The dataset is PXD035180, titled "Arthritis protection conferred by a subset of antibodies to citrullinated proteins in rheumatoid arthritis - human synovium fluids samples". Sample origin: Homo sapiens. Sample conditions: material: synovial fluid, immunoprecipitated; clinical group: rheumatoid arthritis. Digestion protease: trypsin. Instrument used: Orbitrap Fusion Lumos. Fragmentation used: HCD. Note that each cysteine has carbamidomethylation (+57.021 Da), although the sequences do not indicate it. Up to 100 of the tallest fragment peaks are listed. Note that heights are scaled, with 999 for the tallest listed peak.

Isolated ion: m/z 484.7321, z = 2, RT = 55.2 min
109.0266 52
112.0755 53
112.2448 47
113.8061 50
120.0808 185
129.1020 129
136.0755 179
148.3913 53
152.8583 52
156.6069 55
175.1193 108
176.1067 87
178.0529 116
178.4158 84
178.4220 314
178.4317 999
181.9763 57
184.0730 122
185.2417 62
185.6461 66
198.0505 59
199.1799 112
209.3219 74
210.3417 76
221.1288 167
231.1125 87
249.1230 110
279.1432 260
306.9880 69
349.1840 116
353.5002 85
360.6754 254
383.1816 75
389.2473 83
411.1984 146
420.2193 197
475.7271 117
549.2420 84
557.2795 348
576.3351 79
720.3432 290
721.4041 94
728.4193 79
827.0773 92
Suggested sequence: FTYHASSR
P(correct): 0.99
Modified residues: none
Precursor error: -1.6 ppm
Intensity explained: 44%
From protein: Complement C1q subcomponent subunit B (C1QB, P02746)
Residues the ladder does not order: none
Annotated peaks: 557.2795 [y5]; 720.3432 [y6]; 279.1432 [y5^2+]; 360.6754 [y6^2+]; 420.2193 [y4]; 120.0808 [imm(F)]; 136.0755 [imm(Y)]; 221.1288 [a2]; 411.1984 [y7^2+]; 475.7271 [precursor-18^2+]; 349.1840 [y3]; 249.1230 [b2]; 175.1193 [y1]; 231.1125 [b2-18]; 549.2420 [b4]